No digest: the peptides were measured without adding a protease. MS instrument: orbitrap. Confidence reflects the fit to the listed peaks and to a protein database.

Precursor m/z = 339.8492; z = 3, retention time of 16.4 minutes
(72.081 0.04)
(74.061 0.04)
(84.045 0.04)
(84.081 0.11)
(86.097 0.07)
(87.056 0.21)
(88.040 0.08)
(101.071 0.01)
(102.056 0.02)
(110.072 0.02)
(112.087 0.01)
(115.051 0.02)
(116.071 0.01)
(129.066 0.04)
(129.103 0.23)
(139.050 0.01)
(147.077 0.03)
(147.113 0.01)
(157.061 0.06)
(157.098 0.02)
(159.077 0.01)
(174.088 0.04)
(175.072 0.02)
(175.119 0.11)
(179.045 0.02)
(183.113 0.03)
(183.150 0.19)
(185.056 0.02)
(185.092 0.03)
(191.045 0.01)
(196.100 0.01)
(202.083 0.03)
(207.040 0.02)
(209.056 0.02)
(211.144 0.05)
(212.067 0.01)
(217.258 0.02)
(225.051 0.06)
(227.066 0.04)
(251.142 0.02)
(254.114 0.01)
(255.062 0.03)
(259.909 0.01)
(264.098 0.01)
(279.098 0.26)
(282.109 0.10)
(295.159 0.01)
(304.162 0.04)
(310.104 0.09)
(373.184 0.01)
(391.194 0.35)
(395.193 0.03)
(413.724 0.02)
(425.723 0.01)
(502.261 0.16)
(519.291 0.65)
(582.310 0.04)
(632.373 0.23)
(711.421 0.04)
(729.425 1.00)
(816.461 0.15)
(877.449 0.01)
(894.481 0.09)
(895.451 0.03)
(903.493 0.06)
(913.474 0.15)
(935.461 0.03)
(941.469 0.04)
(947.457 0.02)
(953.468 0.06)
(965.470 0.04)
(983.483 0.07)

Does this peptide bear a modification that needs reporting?
Negative.

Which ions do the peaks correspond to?
175.12 [y1]; 304.16 [y2]; 391.19 [y3]; 196.10 [y3^2+]; 519.29 [y4]; 632.37 [y5]; 729.43 [y6]; 816.46 [y7]; 903.49 [y8]; 202.08 [b2]; 373.18 [y3-18]; 502.26 [y4-17]; 251.14 [y4-18^2+]; 711.42 [y6-18]; 185.06 [b2-17]; 87.06 [a1]; 174.09 [a2]; 147.08 [internal SS-28]; 157.06 [internal SS-18]; 157.10 [internal SP-28]; 175.07 [internal SS]; 183.15 [internal PI-28]; 185.09 [internal SP]; 211.14 [internal PI]; 84.05 [imm E-18]; 84.08 [imm K-17]; 86.10 [imm L/I]; 102.06 [imm E]; 112.09 [imm R-17]

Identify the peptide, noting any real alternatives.
NSSPIKSER
Match probability: 0.99